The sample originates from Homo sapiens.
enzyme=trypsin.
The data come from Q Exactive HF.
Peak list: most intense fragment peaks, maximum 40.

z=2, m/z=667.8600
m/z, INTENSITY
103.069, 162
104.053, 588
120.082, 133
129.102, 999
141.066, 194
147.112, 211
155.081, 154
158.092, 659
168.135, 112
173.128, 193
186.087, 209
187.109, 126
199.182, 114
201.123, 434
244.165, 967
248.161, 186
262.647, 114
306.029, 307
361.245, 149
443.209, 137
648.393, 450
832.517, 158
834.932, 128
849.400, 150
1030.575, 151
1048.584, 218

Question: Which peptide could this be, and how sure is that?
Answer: NATTDALTSVLTK
Est. probability: 0.99
Competing matches: nothing close

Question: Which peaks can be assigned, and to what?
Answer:
m/z 129.10: y1-18
m/z 147.11: y1
m/z 158.09: a2
m/z 186.09: b2
m/z 248.16: y2
m/z 361.25: y3
m/z 648.39: y6
m/z 832.52: y8
m/z 1030.58: y10-18
m/z 1048.58: y10

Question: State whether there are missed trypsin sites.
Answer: None present.

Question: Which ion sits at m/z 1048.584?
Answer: m/z: 1048.584 | Ion: y10 | Description: the last 10 residues (TDALTSVLTK), charge 1+